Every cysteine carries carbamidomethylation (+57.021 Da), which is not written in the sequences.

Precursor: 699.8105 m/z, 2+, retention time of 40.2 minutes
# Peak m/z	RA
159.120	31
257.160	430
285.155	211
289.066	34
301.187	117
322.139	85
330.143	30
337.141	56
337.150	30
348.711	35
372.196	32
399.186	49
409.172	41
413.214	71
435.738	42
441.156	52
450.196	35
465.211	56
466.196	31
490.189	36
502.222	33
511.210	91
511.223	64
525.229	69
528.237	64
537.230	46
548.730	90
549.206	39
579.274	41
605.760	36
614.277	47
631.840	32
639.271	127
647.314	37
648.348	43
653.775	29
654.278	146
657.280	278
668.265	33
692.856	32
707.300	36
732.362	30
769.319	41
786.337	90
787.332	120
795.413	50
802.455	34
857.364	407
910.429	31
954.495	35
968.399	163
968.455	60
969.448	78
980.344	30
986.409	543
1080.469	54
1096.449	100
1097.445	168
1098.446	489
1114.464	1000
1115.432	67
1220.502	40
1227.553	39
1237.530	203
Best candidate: not identified

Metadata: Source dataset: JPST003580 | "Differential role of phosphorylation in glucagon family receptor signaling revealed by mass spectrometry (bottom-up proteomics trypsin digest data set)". Sample organism: Homo sapiens. FreeStyle 293-F lysates; anti-FLAG (or streptavidin) enrichment on AssayMap Bravo; reduction, alkylation, trypsin/Lys-C digest; nanoElute C18 80 min gradient on timsTOF Pro, DDA-PASEF and DIA-PASEF; Mascot search and Skyline quantification. Experimental condition: strain: FreeStyle 293-F; material: cells; treatment: glucagon (1-29); dose: 1 µM; time: 10 min. The enzyme used for digestion was trypsin.